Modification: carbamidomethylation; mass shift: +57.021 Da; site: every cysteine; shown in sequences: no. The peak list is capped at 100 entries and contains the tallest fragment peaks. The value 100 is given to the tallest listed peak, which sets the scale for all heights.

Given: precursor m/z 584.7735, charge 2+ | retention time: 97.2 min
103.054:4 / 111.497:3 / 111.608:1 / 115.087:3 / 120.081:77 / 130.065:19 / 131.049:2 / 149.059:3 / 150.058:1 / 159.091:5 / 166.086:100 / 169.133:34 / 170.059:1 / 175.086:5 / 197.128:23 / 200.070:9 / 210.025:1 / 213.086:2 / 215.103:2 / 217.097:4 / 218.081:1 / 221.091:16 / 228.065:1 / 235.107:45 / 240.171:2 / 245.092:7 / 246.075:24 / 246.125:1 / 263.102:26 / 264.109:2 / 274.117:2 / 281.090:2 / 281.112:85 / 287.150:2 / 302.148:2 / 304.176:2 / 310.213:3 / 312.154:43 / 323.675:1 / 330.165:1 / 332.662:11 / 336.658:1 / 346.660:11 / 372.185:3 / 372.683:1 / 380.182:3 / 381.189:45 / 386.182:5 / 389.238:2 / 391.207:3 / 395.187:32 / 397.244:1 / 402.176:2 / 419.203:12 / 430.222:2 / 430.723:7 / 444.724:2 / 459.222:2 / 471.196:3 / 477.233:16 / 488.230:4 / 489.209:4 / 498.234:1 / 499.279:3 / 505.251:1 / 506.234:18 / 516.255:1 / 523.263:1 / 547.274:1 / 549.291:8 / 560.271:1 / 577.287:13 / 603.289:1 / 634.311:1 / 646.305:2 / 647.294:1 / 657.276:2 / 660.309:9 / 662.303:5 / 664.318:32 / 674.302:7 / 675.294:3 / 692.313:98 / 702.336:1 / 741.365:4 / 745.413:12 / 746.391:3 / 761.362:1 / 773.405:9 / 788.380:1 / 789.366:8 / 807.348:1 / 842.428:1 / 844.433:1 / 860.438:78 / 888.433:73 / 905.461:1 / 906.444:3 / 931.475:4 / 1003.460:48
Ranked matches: {"DFRSWPVDF": 0.99}
Formula: C56H73N13O15 | Explained intensity: 77% | Protein: Phosphatidylserine lipase ABHD16A (ABHD16A, O95870) | Measured neutral mass: 1167.532 Da | Residues whose order the peaks leave open: D1-F2
Matched peaks: 166.086 y1 +F, 281.112 y2 +D, 380.182 y3 +V, 477.233 y4 +P, 906.444 y7 +RSW, 263.102 b2 +DF, 419.203 b3 +R, 506.234 b4 +S, 692.313 b5 +W, 346.660 b5^2, 789.366 b6 +P, 395.187 b6^2, 888.433 b7 +V, 444.724 b7^2, 1003.460 b8 +D, 459.222 y4-H2O, 245.092 b2-H2O, 402.176 b3-NH3, 489.209 b4-NH3, 674.302 b5-H2O, 386.182 b6-H2O^2, 235.107 a2, 391.207 a3, 664.318 a5, 860.438 a7, 169.133 internal PV-CO, 197.128 internal PV, 215.103 internal VD, 246.125 internal SW-CO, 274.117 internal SW, 304.176 internal FR, 312.154 internal PVD, 430.222 internal RSW, 498.234 internal WPVD, 577.287 internal FRSW, 120.081 imm. F, 159.091 imm. W

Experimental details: The material is from Homo sapiens. Sample conditions: material: prefrontal cortex, sarkosyl-insoluble filament extract; clinical group: FTLD-TDP type C; extract: sarkosyl-insoluble, chymotrypsin digest; fraction: 1. Digestion: chymotrypsin. How were the spectra acquired? On Q Exactive Plus, using HCD.